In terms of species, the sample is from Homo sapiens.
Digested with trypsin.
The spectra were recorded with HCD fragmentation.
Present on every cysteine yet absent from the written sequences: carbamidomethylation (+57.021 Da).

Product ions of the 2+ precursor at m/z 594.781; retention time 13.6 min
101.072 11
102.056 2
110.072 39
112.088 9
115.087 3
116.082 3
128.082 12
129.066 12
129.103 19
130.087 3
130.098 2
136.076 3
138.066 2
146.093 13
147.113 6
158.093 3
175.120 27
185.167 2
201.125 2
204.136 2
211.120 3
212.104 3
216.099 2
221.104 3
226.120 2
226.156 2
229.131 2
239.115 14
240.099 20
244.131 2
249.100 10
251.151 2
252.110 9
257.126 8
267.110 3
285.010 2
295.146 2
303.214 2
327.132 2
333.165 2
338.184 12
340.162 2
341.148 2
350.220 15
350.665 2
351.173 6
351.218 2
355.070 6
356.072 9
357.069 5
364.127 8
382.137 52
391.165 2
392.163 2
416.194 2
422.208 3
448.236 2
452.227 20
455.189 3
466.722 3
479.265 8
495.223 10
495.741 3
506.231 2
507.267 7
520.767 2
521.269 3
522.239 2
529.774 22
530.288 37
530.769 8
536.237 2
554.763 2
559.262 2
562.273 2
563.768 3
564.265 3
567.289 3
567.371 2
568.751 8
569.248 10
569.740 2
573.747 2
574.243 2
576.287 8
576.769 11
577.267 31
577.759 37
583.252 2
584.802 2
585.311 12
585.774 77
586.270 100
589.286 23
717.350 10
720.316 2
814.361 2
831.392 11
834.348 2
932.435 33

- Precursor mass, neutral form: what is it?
  It is 1187.547 Da, since (m/z − 1.00728) × 2 gives that value.

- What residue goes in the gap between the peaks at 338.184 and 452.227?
  gap=114.043; residue=asparagine (N); residue mass=114.043

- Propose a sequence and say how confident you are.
  - QQTNQHNYR (prob. 99%)

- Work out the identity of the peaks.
  parent-NH3^2 586.27 | parent-H2O^2 585.77 | H immonium 110.07 | y7 932.44 | y1 175.12 | y4 589.29 | b2-NH3 240.10 | y3 452.23 | b2-H2O 239.12 | y2 338.18 | a1 101.07 | y6 831.39 | y5 717.35 | HN internal 252.11 | R-NH3 immonium 112.09 | b2 257.13 | y7^2 466.72 | Y immonium 136.08 | y1-NH3 158.09 | b4-NH3 455.19 | b6-NH3 720.32 | b3-H2O 340.16 | TN internal 216.10 | y8-NH3^2 522.24 | y6^2 416.19 | a2 229.13 | y6-NH3 814.36 | b5-NH3 583.25 | b3-NH3 341.15 | y4^2 295.15 | b7-NH3 834.35 | y5-NH3^2 350.67

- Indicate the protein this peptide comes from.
  PH-interacting protein (PHIP, Q8WWQ0), residues 789 to 797.